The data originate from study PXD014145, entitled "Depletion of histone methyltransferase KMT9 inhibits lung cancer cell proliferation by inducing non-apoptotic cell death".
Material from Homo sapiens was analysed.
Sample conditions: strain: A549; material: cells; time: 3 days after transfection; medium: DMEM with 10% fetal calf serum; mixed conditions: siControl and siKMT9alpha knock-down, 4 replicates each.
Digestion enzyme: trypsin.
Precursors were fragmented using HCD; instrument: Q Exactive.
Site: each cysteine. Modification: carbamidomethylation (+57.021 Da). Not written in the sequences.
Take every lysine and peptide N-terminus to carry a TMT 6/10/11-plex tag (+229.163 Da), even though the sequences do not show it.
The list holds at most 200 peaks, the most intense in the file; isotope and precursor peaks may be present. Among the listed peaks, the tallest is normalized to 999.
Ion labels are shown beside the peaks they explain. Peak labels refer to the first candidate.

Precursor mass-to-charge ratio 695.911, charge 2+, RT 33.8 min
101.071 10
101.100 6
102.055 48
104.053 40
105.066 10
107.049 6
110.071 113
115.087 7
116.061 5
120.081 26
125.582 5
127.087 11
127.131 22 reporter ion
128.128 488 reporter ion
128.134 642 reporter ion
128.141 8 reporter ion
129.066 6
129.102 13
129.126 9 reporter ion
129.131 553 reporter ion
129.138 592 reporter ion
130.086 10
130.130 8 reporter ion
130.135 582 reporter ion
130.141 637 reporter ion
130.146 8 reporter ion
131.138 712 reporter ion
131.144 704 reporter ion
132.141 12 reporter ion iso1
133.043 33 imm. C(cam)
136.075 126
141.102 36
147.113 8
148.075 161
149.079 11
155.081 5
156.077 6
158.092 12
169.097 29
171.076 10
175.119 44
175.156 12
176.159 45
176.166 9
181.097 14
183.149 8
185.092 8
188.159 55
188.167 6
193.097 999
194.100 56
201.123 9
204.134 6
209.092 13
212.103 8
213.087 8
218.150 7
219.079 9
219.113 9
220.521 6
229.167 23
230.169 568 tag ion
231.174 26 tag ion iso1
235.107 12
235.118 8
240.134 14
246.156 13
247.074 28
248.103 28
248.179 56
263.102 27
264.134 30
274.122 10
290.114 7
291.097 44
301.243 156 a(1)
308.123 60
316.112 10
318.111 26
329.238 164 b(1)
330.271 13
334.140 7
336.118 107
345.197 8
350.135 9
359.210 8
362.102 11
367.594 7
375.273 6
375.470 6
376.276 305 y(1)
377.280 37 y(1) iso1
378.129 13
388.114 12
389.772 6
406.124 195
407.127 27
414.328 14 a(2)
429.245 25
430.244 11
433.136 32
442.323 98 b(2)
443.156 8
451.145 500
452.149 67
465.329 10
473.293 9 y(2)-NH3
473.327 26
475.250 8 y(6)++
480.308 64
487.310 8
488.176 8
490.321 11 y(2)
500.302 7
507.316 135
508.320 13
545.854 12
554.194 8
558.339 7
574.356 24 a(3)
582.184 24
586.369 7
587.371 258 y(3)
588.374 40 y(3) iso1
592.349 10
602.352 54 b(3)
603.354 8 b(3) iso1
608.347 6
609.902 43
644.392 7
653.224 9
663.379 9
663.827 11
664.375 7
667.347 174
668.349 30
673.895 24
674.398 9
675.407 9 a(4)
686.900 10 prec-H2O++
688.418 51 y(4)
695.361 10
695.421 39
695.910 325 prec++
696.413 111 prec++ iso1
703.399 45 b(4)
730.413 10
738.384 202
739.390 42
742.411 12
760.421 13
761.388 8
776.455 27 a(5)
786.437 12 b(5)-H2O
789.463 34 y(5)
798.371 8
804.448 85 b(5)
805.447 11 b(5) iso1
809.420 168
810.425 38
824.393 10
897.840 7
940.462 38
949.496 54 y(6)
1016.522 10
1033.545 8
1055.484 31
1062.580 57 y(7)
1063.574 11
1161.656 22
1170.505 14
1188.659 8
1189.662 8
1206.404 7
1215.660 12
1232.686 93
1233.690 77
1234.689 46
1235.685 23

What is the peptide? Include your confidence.
VLCTTPNK - 99%

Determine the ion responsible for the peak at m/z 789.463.
For m/z 789.463, the assignment is y(5): the last 5 residues (TTPNK), charge 1+.